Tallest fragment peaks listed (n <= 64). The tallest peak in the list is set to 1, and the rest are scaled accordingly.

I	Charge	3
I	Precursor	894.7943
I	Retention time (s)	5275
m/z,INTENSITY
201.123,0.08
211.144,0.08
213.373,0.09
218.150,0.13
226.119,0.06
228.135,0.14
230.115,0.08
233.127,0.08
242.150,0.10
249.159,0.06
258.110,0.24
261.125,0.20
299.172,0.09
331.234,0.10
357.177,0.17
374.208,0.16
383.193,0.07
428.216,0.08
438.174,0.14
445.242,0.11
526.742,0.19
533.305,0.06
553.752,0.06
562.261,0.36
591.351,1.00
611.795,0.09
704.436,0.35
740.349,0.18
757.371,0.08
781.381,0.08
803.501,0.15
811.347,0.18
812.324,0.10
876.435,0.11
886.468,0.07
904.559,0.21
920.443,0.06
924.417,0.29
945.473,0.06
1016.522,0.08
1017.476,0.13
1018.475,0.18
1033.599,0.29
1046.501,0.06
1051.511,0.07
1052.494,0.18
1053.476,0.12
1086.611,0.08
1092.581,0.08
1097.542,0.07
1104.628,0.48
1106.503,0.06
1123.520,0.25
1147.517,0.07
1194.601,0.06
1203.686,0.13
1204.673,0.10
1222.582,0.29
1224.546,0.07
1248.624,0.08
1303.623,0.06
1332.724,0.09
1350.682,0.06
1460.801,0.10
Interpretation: NGHEPEFIQAVQEVAETVIPYIAK
Chance of being right: 99%
Alternatives: none close
PTMs: none
Bonds covered: 16 of 23
Annotated peaks:
| m/z | ion |
|---|---|
| 591.35 | y5 |
| 1104.63 | y10 |
| 562.26 | b10^2 |
| 704.44 | y6 |
| 1222.58 | b11 |
| 1033.60 | y9 |
| 924.42 | b8 |
| 1123.52 | b10 |
| 258.11 | int QE |
| 904.56 | y8 |
| 261.13 | int PY |
| 526.74 | b9^2 |
| 1052.49 | b9 |
| 740.35 | b13^2 |
| 811.35 | b7 |
| 357.18 | int VQE |
| 374.21 | int IPY |
| 803.50 | y7 |
| 438.17 | b4 |
| 228.14 | int VQ |
| 218.15 | y2 |
| 1203.69 | y11 |
| 445.24 | int PYIA |
| 242.15 | int IQ |
| 331.23 | y3 |
| 1460.80 | y13 |
| 611.80 | b11^2 |
| 1332.72 | y12 |
| 299.17 | int QAV |
| 233.13 | int PY-28 |
| 211.14 | int IP |
| 781.38 | b14-17^2 |
| 428.22 | int AVQE |
| 1086.61 | y10-18 |
| 201.12 | y2-17 |
| 230.12 | int QE-28 |
| 553.75 | b10-17^2 |
| 1046.50 | b19^2 |
| 1106.50 | b10-17 |

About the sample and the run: The sample was sourced from Maribacter sp. MAR_2009_72. Recorded for this sample: strain: MAR_2009_72 (DSM 29384); material: cells; medium: HaHa_100V with 0.3 g/L casamino acids; treatment: galactose; dose: 2 g/L; time: harvest at OD600 0.25. Digest: trypsin. Spectra from Q Exactive HF, fragmentation method HCD.